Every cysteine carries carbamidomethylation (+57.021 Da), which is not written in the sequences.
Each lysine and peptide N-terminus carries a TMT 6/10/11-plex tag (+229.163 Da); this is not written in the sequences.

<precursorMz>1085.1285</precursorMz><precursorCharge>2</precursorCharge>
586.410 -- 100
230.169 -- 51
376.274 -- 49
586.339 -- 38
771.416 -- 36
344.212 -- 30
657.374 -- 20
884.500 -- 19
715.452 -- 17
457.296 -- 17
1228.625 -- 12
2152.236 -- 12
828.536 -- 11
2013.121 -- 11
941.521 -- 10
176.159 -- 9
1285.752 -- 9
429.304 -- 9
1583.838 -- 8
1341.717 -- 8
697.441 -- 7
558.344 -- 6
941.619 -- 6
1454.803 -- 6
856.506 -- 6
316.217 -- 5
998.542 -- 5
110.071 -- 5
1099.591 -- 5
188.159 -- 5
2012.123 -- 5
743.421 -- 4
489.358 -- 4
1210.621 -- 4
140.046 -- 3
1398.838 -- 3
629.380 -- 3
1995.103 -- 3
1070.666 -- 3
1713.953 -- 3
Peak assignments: 376.27 -> y1; 489.36 -> y2; 586.41 -> y3; 715.45 -> y4; 828.54 -> y5; 941.62 -> y6; 1070.67 -> y7; 1285.75 -> y10; 1398.84 -> y11; 344.21 -> b1; 457.30 -> b2; 586.34 -> b3; 657.37 -> b4; 771.42 -> b5; 884.50 -> b6; 941.52 -> b7; 998.54 -> b8; 1099.59 -> b9; 1228.63 -> b10; 1341.72 -> b11; 1454.80 -> b12; 1583.84 -> b13; 697.44 -> y4-H2O; 1210.62 -> b10-H2O; 316.22 -> a1; 429.30 -> a2; 558.34 -> a3; 629.38 -> a4; 743.42 -> a5; 856.51 -> a6; 230.17 -> whole tag
Best match: NLEANLGGTEILEPLK
Conf.: very strong, 99%
Monoisotopic mass: 2168.2458 Da
Precursor error: -1.6 ppm
Intensity explained: 90%
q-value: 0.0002
Organism: Nematostella vectensis
Precursor neutral mass: 2168.242 Da

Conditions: Species sampled: Nematostella vectensis. The sample: material: decellularized mesoglea (extracellular matrix). Digestion was done with trypsin. Data acquired on Q Exactive.